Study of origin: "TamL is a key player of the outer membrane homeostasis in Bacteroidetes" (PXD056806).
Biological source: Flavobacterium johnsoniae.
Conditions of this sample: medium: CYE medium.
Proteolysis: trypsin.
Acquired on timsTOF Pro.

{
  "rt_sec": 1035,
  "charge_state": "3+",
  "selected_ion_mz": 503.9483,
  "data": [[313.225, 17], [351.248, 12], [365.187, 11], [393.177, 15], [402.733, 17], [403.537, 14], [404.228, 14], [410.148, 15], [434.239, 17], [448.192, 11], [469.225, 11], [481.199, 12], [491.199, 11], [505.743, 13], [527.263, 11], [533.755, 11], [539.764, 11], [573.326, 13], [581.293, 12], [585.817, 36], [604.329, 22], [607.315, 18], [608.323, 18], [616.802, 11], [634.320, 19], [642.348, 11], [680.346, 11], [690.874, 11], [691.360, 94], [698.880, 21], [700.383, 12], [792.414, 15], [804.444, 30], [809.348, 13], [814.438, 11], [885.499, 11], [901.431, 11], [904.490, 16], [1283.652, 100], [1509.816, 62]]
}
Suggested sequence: LINHEVLSKEEAK
Reliability: 99%
Elemental formula: C66H112N18O22
Theoretical neutral mass: 1508.8199 Da
Error: +2.1 ppm
Bonds covered: 6 of 12
Source protein: Anthranilate phosphoribosyltransferase (trpD, A5FA70)
Location: 8-20
Species: Flavobacterium johnsoniae
Measured neutral mass: 1508.823 Da
Residues whose order the peaks leave open: N3-E5, K9-K13
Fragment assignments:
313.23: a3
402.73: y7^2
573.33: b10-18^2
604.33: y5
607.32: b5
691.36: y6
698.88: y12^2
804.44: y7
885.50: y8-18
1283.65: y11
1509.82: precursor